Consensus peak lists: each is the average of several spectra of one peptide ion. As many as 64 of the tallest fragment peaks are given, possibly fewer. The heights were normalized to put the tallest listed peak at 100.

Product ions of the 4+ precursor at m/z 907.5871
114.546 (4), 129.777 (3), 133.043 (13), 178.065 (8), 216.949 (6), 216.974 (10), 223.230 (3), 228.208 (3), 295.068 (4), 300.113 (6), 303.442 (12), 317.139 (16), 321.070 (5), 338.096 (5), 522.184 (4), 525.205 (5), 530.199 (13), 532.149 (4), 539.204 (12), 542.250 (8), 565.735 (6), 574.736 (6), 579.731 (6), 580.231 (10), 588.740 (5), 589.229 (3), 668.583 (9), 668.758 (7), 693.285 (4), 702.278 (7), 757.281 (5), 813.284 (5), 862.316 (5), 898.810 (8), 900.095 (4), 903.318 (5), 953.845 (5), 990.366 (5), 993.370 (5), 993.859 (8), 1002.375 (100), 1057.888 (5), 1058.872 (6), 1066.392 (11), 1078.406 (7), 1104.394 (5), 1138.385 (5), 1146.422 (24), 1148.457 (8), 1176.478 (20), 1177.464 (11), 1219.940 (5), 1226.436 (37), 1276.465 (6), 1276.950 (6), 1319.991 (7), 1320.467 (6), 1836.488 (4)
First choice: C(+57.02)RPQC(+57.02)C(+57.02)QSVC(+57.02)C(+57.02)QPTC(+57.02)C(+57.02)RPSC(+57.02)C(+57.02)QTTC(+57.02)C(+57.02)R (90%)
Theoretical neutral mass: 3626.3191 Da
Explained intensity: 68%
Bond coverage: 12 of 26
Fragment matches:
114.546 4 n/a
129.777 3 n/a
133.043 13 a1
178.065 8 n/a
216.949 6 n/a
216.974 10 n/a
223.230 3 n/a
228.208 3 n/a
295.068 4 n/a
300.113 6 b2-NH3
303.442 12 n/a
317.139 16 b2
321.070 5 int(C(+57.02)C(+57.02))
338.096 5 n/a
522.184 4 n/a
525.205 5 n/a
530.199 13 b8-H2O++
532.149 4 n/a
539.204 12 b8++
542.250 8 b4
565.735 6 n/a
574.736 6 n/a
579.731 6 b9-H2O++
580.231 10 b9-NH3++
588.740 5 b9++
589.229 3 n/a
668.583 9 y15+++
668.758 7 b10++
693.285 4 n/a
702.278 7 b5
757.281 5 n/a
813.284 5 n/a
862.316 5 b6
898.810 8 n/a
900.095 4 n/a
903.318 5 y13++
953.845 5 y14++
990.366 5 b7
993.370 5 y15-H2O++
993.859 8 y15-NH3++
1002.375 100 y15++
1057.888 5 y16-NH3++
1058.872 6 n/a
1066.392 11 y16++
1078.406 7 n/a
1104.394 5 y25+++
1138.385 5 n/a
1146.422 24 y17++
1148.457 8 n/a
1176.478 20 b9
1177.464 11 b9 isotope
1219.940 5 n/a
1226.436 37 y18++
1276.465 6 n/a
1276.950 6 n/a
1319.991 7 n/a
1320.467 6 n/a
1836.488 4 n/a

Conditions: Species of origin: Escherichia coli. Ions fragmented via HCD.